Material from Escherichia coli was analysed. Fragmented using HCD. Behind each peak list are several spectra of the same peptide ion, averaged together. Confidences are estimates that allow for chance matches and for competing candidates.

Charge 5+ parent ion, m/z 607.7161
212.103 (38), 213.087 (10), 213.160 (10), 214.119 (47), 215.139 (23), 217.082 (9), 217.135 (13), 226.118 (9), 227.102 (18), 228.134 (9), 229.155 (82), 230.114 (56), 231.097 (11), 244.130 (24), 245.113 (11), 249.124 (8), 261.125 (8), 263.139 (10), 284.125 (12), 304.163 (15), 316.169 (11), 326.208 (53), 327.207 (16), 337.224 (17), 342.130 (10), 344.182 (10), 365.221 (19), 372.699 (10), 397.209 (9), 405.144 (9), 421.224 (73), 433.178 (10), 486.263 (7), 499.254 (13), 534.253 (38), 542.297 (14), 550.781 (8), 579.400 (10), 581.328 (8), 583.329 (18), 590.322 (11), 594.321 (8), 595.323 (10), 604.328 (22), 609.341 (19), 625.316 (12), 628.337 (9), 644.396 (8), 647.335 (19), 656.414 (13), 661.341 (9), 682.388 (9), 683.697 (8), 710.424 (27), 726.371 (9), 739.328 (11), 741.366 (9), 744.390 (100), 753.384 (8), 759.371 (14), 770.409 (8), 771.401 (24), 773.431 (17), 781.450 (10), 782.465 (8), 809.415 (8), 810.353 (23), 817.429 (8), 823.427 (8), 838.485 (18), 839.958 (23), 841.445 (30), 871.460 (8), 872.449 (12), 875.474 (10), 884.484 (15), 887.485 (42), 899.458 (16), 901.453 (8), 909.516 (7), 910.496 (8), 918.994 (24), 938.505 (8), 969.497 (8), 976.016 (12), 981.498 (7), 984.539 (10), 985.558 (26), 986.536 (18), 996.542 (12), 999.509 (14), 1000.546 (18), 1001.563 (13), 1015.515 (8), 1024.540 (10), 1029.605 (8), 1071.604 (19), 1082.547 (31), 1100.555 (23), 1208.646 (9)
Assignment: AIMASDLGLN[Deamidated]PNSAGSDIRVPLPPLTEER
ID confidence: 95%
Modifications: deamidation on N10 | Elemental formula: C130H216N36O45S | Calculated monoisotopic mass: 3033.5441 Da | Explained intensity: 28% | Protein match: Ribosome-recycling factor (frr, P0A805)
Annotated peaks: y2 at 304.163, y4 at 534.253, y5 at 647.335, y6 at 744.390, y6++ at 372.699, y7 at 841.445, y7++ at 421.224, y12++ at 710.424, y15++ at 839.958, y16++ at 875.474, y17++ at 918.994, y18++ at 976.016, y19++ at 1024.540, b3 at 316.169, b8 at 759.371, b9 at 872.449, y6-H2O at 726.371, y7-H2O at 823.427, b8-H2O at 741.366, LTE internal at 344.182, MASD internal at 405.144